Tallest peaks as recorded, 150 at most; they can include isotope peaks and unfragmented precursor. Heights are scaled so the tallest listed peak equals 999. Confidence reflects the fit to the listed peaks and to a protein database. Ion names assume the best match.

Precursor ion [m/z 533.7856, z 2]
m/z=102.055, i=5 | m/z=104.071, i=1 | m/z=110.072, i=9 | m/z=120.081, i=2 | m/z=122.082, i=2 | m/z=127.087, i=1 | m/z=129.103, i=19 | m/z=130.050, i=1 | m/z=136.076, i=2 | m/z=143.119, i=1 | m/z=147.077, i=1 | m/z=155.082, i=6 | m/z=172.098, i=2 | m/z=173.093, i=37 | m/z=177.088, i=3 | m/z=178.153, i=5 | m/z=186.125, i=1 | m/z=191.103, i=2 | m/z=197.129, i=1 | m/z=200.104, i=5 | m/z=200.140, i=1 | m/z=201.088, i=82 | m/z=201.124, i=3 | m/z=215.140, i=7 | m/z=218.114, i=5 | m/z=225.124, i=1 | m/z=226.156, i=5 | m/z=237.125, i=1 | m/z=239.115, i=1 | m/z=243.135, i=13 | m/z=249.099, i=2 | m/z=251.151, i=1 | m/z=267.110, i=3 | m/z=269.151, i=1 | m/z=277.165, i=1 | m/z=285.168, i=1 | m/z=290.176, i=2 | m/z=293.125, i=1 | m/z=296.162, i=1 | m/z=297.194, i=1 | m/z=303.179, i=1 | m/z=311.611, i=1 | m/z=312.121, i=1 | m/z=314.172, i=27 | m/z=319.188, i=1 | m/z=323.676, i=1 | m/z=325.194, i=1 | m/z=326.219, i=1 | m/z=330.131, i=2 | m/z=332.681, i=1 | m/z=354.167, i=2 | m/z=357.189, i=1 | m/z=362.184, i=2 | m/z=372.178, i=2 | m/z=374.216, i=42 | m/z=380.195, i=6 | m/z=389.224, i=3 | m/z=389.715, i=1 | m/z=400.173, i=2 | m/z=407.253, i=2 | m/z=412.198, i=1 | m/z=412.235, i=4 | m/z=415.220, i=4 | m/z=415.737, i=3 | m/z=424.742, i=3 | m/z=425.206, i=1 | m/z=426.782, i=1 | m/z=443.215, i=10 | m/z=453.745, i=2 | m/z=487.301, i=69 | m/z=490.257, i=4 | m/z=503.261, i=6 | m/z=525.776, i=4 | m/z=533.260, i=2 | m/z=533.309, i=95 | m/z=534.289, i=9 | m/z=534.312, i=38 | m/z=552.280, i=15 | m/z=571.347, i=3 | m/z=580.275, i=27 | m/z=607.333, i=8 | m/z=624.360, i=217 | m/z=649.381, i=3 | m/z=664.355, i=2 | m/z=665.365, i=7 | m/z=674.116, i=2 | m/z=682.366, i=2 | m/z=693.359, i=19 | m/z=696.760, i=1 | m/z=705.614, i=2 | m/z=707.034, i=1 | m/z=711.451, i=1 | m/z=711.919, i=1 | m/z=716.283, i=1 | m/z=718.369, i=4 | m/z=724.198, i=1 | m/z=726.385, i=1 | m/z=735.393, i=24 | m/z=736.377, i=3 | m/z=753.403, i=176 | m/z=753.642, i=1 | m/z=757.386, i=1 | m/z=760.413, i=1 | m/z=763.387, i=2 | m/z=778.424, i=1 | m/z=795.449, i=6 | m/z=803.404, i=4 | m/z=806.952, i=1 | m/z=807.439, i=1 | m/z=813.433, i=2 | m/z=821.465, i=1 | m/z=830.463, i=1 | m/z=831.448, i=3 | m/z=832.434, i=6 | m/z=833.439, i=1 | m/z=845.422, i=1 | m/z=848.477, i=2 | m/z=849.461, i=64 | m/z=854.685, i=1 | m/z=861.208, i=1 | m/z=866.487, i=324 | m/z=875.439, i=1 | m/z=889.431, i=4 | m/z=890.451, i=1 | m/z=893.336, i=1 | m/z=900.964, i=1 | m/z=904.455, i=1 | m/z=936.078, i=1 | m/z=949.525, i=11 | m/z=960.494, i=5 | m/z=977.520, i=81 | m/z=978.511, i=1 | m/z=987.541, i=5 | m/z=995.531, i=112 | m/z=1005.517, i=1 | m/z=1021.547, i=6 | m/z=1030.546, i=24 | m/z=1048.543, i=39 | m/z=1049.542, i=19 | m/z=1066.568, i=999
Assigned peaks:
y2 218.114
y3 374.216
y4 487.301
y5 624.360
y6 753.403
y7 866.487
y8 995.531
b2 201.088
b3 314.172
b4 443.215
b5 580.275
b6 693.359
b7 849.461
b8 977.520
y2-H2O 200.104
y3-NH3 357.189
y5-NH3 607.333
y6-H2O 735.393
y6-NH3 736.377
y7-H2O 848.477
y7-H2O++ 424.742
y8-NH3 978.511
b3-H2O 296.162
b4-H2O 425.206
b7-H2O 831.448
b7-NH3 832.434
b8-NH3 960.494
a2 173.093
a4 415.220
a5 552.280
a6 665.365
a7 821.465
a8 949.525
prec 1066.568
internal EL-CO 215.140
internal EL-H2O 225.124
internal EH-CO 239.115
internal EL 243.135
internal EH-H2O 249.099
internal HL 251.151
internal EH 267.110
internal RQ 285.168
internal ELE-H2O 354.167
internal LEH-H2O 362.184
internal ELE 372.178
internal LEH 380.195
internal HLR 407.253
imm(E) 102.055
imm(H) 110.072
b7-NH3 13C 833.439
Proposed peptide: AELEHLRQA (0.99)
Chemical formula: C45H75N15O15; Calculated monoisotopic mass: 1065.5567 Da; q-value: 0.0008; Organism: Homo sapiens; Measured neutral mass: 1065.557 Da; Order not shown by the fragments: none

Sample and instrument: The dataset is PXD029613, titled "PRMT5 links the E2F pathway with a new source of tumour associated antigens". Organism: Homo sapiens. Sample details: strain: HCT116; material: colon cancer cells. Was there a digestion step? No, the peptides were measured without protease treatment. MS instrument: Orbitrap Fusion Lumos.